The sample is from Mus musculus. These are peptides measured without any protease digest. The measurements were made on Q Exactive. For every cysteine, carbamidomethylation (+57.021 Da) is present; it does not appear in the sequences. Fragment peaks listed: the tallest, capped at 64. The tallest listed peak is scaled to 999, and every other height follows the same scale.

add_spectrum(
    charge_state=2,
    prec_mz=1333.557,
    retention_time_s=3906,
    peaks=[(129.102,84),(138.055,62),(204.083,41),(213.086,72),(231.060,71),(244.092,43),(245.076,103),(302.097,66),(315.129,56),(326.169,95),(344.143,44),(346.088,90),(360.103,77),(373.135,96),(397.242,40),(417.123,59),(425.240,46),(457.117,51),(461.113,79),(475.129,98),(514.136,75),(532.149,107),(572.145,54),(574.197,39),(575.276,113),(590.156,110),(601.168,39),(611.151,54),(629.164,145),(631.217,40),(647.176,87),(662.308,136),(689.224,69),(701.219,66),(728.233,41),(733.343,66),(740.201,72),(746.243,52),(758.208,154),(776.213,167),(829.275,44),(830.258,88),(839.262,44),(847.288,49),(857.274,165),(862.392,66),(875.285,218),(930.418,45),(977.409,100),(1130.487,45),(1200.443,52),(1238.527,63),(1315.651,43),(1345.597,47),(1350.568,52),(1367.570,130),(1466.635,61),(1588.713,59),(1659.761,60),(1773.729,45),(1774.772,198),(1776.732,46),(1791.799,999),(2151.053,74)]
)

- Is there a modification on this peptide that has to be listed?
  Modifications to report: none.

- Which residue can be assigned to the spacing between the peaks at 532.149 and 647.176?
  They sit 115.027 apart, and that matches aspartate (D) (residue mass 115.027).

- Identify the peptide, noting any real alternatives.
  - GEDDDDEVPDLVENFDEASKNEAN (probable)

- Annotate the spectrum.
    213.086 int. PD
  231.060 int. DD
  244.092 int. EN
  245.076 int. ED
  302.097 b3
  315.129 y3-H2O
  326.169 int. EVP
  344.143 int. DEV
  346.088 int. DDD
  360.103 int. EDD
  417.123 b4
  425.240 int. VPDL
  461.113 int. DDDD
  475.129 int. EDDD
  514.136 b5-H2O
  532.149 b5
  575.276 y5
  629.164 b6-H2O
  647.176 b6
  662.308 y6
  733.343 y7
  758.208 b7-H2O
  776.213 b7
  847.288 a8
  857.274 b8-H2O
  862.392 y8
  875.285 b8
  977.409 y9
  1200.443 b11
  1238.527 y11
  1367.570 y12
  1466.635 y13
  1774.772 y16-NH3
  1791.799 y16

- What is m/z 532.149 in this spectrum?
  m/z 532.149, ion b5, the first 5 residues (GEDDD), charge 1+.

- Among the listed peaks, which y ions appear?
  y5, y6, y7, y8, y9, y11, y12, y13 and y16.

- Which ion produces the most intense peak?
  Identity of m/z 1791.799: y16 - the last 16 residues (PDLVENFDEASKNEAN), charge 1+.